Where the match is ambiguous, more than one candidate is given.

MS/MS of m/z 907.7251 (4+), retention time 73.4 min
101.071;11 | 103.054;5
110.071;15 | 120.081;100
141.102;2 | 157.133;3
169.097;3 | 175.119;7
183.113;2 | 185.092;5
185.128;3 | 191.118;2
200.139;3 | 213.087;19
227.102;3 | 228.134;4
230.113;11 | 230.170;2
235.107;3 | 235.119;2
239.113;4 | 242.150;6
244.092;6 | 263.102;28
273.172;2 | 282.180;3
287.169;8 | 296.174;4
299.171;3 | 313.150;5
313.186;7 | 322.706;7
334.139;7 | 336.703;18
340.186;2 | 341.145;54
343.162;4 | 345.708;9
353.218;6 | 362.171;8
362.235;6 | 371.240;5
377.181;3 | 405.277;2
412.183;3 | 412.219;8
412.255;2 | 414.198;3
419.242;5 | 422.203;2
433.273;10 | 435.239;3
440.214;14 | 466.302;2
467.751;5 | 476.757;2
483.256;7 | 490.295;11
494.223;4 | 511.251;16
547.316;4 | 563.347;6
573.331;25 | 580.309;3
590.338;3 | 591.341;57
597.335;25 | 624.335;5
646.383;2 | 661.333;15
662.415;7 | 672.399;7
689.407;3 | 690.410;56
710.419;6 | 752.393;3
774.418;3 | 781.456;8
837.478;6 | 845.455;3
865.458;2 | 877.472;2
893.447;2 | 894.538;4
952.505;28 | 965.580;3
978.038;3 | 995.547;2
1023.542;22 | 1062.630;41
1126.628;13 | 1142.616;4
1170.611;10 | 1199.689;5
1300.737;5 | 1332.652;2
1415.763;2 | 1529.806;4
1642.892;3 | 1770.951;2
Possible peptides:
  (tmtpro)-GAGTVFDAFPDQVAIQLNDTHPALAIPELM(ox)R - 0.99
Modifications: a TMTpro tag on the N-terminus and oxidation on M30
Theoretical neutral mass: 3626.8728 Da
Error: -0.4 ppm
Share of listed intensity explained: 86%
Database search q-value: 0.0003
Measured neutral mass: 3626.871 Da
Explained peaks:
101.071 imm. Q
110.071 imm. H
120.081 imm. F
141.102 int PA-CO
157.133 int AI-CO
169.097 int PA
175.119 y1
185.092 int PD-CO
185.128 int AI
200.139 int QV-CO
213.087 int PD
227.102 int PE
228.134 int QV
230.113 int AGT
235.107 int FD-CO
235.119 int HP
239.113 int TH
242.150 int IQ
244.092 int DQ
263.102 int FD
282.180 int PAL
299.171 int QVA
313.186 int AIQ
334.139 int FDA
340.186 int IPE
341.145 int PDQ
343.162 int DQV
353.218 int PALA
362.171 int VFD
362.235 b1
371.240 y3-CH4SO
405.277 a2
412.255 int QVAI
414.198 int DQVA
419.242 int HPAL
433.273 b2
435.239 y3
440.214 int PDQV
466.302 int PALAI
490.295 b3
511.251 int PDQVA
563.347 a4
573.331 b4-H2O
591.341 b4
597.335 y5-CH4SO
624.335 int PDQVAI
661.333 y5
662.415 a5
672.399 b5-H2O
690.410 b5
710.419 y6-CH4SO
774.418 y6
781.456 y7-CH4SO
837.478 b6
845.455 y7
894.538 y8-CH4SO
952.505 b7
965.580 y9-CH4SO
995.547 a8
1023.542 b8
1062.630 y10-CH4SO
1126.628 y10
1142.616 a9
1170.611 b9
1199.689 y11-CH4SO
1300.737 y12-CH4SO
1415.763 y13-CH4SO
1529.806 y14-CH4SO
1642.892 y15-CH4SO
1770.951 y16-CH4SO

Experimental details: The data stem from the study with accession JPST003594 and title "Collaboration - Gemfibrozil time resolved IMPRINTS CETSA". The sample under study is from Homo sapiens. Time-resolved IMPRINTS-CETSA (thermal shift proteomics) study of PC3 prostate cancer cells treated with 1 mM gemfibrozil, to find proteins whose thermal stability changes over time after treatment. DMSO control and four treatment times (30 min, 2 h, 6 h, 12 h) in three biological replicates were TMT16-multiplexed per heating temperature and fractionated before LC-MS. Conditions of this sample: strain: PC3; fraction: 12. Proteins were proteolysed with trypsin. Instrument and fragmentation method: Q Exactive, HCD.